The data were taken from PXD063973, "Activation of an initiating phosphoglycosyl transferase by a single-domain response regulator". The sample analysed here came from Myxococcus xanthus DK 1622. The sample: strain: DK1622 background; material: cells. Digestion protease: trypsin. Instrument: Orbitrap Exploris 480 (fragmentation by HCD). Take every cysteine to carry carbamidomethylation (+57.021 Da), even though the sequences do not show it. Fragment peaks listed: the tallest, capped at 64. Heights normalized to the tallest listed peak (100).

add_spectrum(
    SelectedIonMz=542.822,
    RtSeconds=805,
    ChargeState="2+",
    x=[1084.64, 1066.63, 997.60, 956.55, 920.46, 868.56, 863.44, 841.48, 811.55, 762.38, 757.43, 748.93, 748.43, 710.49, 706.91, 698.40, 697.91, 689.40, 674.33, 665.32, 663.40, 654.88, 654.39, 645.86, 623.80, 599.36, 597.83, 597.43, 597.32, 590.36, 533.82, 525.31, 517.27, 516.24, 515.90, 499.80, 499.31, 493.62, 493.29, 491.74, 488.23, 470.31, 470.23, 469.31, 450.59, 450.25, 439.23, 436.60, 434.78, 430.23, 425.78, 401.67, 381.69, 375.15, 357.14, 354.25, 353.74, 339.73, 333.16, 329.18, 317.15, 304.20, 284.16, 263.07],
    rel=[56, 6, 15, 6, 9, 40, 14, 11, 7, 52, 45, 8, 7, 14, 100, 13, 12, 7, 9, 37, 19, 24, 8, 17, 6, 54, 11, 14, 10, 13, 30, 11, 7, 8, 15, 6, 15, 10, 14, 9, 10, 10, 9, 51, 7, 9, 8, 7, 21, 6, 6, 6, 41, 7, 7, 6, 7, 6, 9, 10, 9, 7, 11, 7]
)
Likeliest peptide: SEGTLKPKPK [0.99]
Elemental formula: C48H85N13O15; Theoretical neutral mass: 1083.6288 Da; Matched intensity: 29%; Bond coverage: 7 of 9; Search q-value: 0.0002; From protein: Transcription termination/antitermination protein NusG (nusG, Q1D7U8); Residues: 113-122; Species: Myxococcus xanthus; Precursor neutral mass: 1083.629 Da
Annotation: precursor (1084.64), y4 (469.31), y8 (868.56), precursor-H2O^2 (533.82), y8^2 (434.78), y9 (997.60), y9^2 (499.31), y6 (710.49), b8 (841.48), b5 (488.23), b5-H2O (470.23), b4-H2O (357.14), b4 (375.15), y7 (811.55), y8-H2O^2 (425.78)